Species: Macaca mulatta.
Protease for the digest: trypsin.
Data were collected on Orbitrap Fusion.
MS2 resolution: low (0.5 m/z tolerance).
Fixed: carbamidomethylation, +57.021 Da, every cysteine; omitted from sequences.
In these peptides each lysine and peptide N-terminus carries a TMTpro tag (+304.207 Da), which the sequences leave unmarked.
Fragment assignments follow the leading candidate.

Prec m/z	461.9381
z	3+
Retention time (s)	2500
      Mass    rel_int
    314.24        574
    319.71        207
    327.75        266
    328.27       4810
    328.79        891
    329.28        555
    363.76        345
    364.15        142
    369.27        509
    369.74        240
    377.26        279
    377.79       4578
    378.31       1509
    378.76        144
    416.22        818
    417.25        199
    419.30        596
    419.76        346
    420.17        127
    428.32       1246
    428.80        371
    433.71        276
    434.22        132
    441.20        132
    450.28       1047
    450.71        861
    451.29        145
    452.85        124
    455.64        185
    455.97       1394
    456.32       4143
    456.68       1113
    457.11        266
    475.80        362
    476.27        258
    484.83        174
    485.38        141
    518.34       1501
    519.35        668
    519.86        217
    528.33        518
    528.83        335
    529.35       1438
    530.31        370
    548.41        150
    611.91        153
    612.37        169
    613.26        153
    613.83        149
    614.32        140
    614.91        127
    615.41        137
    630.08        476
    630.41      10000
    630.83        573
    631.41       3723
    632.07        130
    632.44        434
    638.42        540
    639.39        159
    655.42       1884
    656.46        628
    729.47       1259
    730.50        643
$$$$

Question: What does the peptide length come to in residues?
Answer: Its length is 10 residues.

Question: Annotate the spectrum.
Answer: {"b3²⁺": 328.27, "b4²⁺": 377.79, "y4": 416.22, "y4 isotope": 417.25, "b5²⁺": 428.32, "parent-H2O³⁺": 456.32, "b2": 518.34, "b7²⁺": 528.33, "y5": 529.35, "y5 isotope": 530.31, "y6": 630.41, "b3-NH3": 638.42, "b3-NH3 isotope": 639.39, "b3": 655.42, "b3 isotope": 656.46, "y7": 729.47, "y7 isotope": 730.50}

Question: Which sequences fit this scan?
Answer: VNHVTLSGPR (confidence 99%)

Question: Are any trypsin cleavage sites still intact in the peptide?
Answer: None present.

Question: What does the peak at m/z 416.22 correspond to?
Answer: At m/z 416.22: y4, corresponding to the last 4 residues (SGPR), charge 1+.

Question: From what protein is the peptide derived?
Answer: Beta-2-microglobulin (B2M, Q6V7J5), residues 102 to 111; number of other genes with the same peptide: 1.

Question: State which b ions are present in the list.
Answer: b2, b3, b4, b5 and b7.